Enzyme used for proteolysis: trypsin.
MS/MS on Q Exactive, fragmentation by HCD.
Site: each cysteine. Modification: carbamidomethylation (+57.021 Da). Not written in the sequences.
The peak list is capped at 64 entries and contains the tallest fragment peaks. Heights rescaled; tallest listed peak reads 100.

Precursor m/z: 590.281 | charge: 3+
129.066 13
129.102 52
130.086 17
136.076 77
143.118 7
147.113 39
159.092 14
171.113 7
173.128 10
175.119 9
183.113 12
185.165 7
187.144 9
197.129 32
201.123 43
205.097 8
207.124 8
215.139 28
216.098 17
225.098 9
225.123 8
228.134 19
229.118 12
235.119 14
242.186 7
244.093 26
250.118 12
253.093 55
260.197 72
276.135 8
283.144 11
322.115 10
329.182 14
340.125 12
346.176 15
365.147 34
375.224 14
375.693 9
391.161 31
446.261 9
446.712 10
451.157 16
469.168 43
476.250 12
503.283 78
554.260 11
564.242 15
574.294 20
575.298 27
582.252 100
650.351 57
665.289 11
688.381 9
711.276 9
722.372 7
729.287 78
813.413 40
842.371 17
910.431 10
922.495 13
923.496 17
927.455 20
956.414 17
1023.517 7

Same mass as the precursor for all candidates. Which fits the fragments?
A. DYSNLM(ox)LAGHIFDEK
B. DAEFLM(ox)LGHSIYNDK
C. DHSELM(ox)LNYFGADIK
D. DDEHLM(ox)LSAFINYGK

Final answer: C, DHSELM(ox)LNYFGADIK. Tally of matched b and y ions: 1 for A, 1 for B, 16 for C and 1 for D.

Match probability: 0.99
Interpreted peaks: 129.066 = internal-GA, 129.102 = y1-H2O, 130.086 = y1-NH3, 136.076 = Imm-Y, 147.113 = y1, 201.123 = internal-DI-CO, 205.097 = internal-FG, 225.098 = a2, 228.134 = internal-LN, 229.118 = internal-DI, 242.186 = y2-H2O, 244.093 = internal-GAD, 253.093 = b2, 260.197 = y2, 276.135 = internal-FGA, 322.115 = b3-H2O, 340.125 = b3, 365.147 = b6^2, 375.224 = y3, 391.161 = internal-FGAD, 446.261 = y4, 451.157 = b4-H2O, 469.168 = b4, 503.283 = y5, 554.260 = a5, 564.242 = b5-H2O, 582.252 = b5, 650.351 = y6, 665.289 = b6-CH4SO, 711.276 = b6-H2O, 729.287 = b6, 813.413 = y7, 842.371 = b7, 910.431 = y8-NH3, 927.455 = y8, 956.414 = b8, 1023.517 = y9-NH3